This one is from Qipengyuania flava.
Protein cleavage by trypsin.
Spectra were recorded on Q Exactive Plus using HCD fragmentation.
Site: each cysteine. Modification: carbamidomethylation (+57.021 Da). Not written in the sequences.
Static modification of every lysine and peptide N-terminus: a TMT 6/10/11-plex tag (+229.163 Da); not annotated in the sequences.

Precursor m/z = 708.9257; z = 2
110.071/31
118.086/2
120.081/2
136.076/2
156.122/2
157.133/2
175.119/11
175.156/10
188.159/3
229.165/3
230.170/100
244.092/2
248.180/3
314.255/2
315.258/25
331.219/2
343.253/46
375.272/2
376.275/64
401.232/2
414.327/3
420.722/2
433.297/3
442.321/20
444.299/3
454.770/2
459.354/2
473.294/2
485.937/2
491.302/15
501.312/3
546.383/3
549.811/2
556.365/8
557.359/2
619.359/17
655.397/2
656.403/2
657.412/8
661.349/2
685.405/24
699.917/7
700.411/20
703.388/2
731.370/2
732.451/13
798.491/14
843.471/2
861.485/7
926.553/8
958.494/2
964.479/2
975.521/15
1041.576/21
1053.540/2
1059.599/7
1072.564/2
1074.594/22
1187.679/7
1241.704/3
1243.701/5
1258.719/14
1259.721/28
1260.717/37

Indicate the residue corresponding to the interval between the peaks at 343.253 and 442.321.
The separation is 99.068, consistent with valine (V) at residue mass 99.068.

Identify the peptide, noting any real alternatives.
IVNELQDK (0.99)

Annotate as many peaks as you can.
cleaved tag at 230.170 | internal NE at 244.092 | a1 at 315.258 | b1 at 343.253 | y1 at 376.275 | a2 at 414.327 | b2 at 442.321 | y2-18 at 473.294 | y2 at 491.302 | b3 at 556.365 | y3 at 619.359 | a4 at 657.412 | b4 at 685.405 | precursor-18^2+ at 699.917 | precursor-17^2+ at 700.411 | y4 at 732.451 | b5 at 798.491 | y5-18 at 843.471 | y5 at 861.485 | b6 at 926.553 | y6-17 at 958.494 | y6 at 975.521 | b7 at 1041.576 | y7 at 1074.594

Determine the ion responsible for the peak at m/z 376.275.
The peak at m/z 376.275 comes from y1, that is, the last residue (K), charge 1+.

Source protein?
Holliday junction branch migration complex subunit RuvA (ruvA, A0A5P6NFB6), residues 124 to 131.

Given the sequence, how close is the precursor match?
Using the theoretical m/z of 708.9268, one obtains an error of -1.5 ppm.

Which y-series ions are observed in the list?
y1, y2, y3, y4, y5, y6 and y7.